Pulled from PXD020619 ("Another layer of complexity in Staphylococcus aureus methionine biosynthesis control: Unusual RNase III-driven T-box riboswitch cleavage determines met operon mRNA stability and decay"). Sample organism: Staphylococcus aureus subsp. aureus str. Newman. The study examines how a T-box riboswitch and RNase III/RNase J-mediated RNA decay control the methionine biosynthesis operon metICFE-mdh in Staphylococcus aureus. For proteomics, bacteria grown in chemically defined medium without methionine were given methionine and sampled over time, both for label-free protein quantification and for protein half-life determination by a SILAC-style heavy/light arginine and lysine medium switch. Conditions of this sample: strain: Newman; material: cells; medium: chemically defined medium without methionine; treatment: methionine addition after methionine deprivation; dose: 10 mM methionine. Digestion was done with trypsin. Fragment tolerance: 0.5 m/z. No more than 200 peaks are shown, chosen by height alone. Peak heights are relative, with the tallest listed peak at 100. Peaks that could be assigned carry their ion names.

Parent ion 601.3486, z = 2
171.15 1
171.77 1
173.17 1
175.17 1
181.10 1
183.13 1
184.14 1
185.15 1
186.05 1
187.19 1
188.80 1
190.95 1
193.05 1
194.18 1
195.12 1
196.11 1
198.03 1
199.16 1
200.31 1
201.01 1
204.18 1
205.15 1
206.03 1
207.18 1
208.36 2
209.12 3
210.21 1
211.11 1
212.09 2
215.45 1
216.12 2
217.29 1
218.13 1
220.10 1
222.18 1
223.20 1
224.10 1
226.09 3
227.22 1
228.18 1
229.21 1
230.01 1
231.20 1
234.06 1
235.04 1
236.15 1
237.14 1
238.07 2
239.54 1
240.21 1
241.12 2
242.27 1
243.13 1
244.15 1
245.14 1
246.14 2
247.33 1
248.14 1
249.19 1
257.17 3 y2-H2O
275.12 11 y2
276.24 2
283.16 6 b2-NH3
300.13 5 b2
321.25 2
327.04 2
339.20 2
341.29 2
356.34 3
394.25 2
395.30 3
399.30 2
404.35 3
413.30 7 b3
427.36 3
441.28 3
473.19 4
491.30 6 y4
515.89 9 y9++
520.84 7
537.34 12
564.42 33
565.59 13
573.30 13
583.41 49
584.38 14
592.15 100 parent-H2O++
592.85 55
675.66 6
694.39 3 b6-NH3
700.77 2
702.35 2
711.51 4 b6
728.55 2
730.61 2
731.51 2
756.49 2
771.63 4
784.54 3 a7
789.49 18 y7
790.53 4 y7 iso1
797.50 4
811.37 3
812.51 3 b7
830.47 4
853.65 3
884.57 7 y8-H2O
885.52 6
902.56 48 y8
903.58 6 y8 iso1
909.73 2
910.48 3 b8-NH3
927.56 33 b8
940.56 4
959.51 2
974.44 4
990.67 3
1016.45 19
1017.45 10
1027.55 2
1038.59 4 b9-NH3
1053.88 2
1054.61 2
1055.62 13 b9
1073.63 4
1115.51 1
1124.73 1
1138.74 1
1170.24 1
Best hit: (cam)-NKLNALTDKK
Certainty: fairly high
Modifications: carbamidomethylation on the N-terminus
Calculated mass: 1200.6826 Da
Precursor mass error: +0.0 ppm
Explained intensity: 44%
Backbone bonds with an ion: 7 of 9
Observed mass: 1200.683 Da
Residues whose order the peaks leave open: N4-L6